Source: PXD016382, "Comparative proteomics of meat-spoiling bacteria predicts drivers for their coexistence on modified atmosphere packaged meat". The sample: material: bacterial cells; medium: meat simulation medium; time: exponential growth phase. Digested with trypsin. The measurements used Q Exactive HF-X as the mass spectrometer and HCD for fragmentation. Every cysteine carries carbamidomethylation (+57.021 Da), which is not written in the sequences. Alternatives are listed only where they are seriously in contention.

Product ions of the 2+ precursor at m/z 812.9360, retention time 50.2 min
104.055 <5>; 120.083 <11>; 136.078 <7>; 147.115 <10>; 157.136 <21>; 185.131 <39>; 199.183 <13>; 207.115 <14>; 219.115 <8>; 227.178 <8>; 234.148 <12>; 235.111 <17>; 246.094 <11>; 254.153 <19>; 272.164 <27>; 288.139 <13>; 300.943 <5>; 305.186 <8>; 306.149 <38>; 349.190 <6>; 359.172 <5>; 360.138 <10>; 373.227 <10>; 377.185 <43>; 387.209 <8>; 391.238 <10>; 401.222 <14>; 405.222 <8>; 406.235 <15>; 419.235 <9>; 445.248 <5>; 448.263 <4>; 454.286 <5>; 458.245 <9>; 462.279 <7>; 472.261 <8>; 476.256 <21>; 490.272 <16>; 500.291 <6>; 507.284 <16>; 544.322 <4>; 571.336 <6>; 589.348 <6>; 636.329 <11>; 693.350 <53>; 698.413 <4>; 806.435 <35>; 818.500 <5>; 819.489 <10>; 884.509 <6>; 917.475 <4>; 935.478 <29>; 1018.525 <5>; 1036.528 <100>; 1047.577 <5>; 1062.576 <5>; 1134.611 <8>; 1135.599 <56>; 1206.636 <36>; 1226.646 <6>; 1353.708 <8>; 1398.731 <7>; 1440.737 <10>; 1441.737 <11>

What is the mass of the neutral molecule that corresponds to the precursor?
1623.857 Da, where the mass equals 2 times (m/z − 1.00728).

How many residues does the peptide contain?
Residues: 16.

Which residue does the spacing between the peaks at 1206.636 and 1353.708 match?
Spacing 147.072 -> phenylalanine (F), residue mass 147.068.

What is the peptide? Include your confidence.
IASFAVTELGETTASK - 99%

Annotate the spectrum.
y1 (147.115), y2 (234.148), y3 (305.186), y4 (406.235), y5 (507.284), y6 (636.329), y7 (693.350), y8 (806.435), y9 (935.478), y10 (1036.528), y11 (1135.599), y12 (1206.636), y13 (1353.708), y14 (1440.737), b2 (185.131), b3 (272.164), b4 (419.235), b5 (490.272), b6 (589.348), y9-H2O (917.475), y10-H2O (1018.525), b3-H2O (254.153), b4-H2O (401.222), b5-H2O (472.261), b6-H2O (571.336), a2 (157.136), a4 (391.238), a5 (462.279), internal SF-CO (207.115), internal FA (219.115), internal SF (235.111), internal ASF-H2O (288.139), internal ASF (306.149), internal ASFA (377.185), Imm-F (120.083), y14 iso1 (1441.737)
Probable second peptide in the scan: MNNMSYSVLMHGLK (2+), giving b2 (246.094), b3 (360.138), y4 (454.286), y6 (698.413), y8 (884.509), y9 (1047.577), y10 (1134.611)